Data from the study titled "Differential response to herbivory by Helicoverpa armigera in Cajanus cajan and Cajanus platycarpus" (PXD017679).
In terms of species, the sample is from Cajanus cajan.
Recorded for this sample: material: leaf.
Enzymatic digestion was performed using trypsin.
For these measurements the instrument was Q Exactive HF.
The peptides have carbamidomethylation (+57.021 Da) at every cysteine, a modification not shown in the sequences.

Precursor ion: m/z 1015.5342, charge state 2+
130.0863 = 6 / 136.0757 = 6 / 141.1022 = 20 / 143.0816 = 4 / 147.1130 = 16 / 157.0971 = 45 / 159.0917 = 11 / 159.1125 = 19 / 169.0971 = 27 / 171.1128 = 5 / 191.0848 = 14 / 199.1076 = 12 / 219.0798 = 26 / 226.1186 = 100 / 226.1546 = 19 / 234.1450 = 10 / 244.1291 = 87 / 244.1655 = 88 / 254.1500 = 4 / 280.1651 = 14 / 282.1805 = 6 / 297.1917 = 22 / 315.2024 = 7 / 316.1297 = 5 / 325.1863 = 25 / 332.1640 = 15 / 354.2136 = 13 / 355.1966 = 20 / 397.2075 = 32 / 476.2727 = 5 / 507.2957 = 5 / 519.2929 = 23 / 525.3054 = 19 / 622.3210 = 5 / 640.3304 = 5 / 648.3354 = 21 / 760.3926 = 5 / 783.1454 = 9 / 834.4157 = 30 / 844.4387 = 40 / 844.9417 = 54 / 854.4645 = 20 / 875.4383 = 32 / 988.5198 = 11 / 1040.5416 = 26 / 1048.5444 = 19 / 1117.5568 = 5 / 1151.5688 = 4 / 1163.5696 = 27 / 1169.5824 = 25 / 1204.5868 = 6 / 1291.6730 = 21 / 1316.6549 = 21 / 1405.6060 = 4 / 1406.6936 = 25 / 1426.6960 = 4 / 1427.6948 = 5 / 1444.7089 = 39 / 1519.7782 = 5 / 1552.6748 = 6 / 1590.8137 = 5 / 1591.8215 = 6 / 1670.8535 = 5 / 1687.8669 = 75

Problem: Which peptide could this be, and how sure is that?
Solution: GVSVPALDKDTLWEFQPK
Certainty: almost certain, 99%

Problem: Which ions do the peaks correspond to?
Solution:
- 130.0863: y(1)-NH3
- 141.1022: int PA-CO
- 147.1130: y(1)
- 157.0971: b(2)
- 159.0917: immonium W
- 169.0971: int PA
- 226.1186: b(3)-H2O
- 226.1546: y(2)-H2O
- 244.1291: b(3)
- 244.1655: y(2)
- 282.1805: int PAL
- 316.1297: int WE
- 325.1863: b(4)-H2O
- 354.2136: y(3)-H2O
- 355.1966: y(3)-NH3
- 397.2075: int PALD
- 519.2929: y(4)
- 525.3054: int PALDK
- 640.3304: int PALDKD
- 648.3354: y(5)
- 760.3926: y(12)++
- 834.4157: y(6)
- 844.4387: y(14)++
- 844.9417: y(14)++ isotope
- 1048.5444: y(8)
- 1163.5696: y(9)
- 1291.6730: y(10)
- 1406.6936: y(11)
- 1519.7782: y(12)
- 1590.8137: y(13)
- 1591.8215: y(13) isotope
- 1670.8535: y(14)-NH3
- 1687.8669: y(14)